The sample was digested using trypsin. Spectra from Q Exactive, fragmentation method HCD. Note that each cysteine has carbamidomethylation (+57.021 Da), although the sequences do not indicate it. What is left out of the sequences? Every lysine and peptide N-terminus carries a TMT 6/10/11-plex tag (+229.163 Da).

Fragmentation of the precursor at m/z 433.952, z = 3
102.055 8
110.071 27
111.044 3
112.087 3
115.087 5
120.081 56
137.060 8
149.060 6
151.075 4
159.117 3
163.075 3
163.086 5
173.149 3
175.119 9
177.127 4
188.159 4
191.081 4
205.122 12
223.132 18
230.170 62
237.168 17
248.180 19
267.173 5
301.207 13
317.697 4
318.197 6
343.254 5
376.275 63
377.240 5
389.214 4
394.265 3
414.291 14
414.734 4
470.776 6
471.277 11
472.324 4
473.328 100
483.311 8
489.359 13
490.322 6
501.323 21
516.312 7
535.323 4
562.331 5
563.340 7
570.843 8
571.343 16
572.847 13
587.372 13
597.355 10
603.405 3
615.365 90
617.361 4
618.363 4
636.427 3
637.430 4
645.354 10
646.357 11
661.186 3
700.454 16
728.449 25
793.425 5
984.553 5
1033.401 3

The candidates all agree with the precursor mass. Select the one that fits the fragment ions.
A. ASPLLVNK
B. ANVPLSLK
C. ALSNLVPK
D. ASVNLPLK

C

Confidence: almost certain
Fragment ions: cleaved tag at 230.170; y2(2+) at 237.168; b1 at 301.207; y1 at 376.275; b2 at 414.291; y2 at 473.328; b3-H2O at 483.311; b3 at 501.323; a4 at 587.372; b4-H2O at 597.355; b4 at 615.365; a5 at 700.454; b5 at 728.449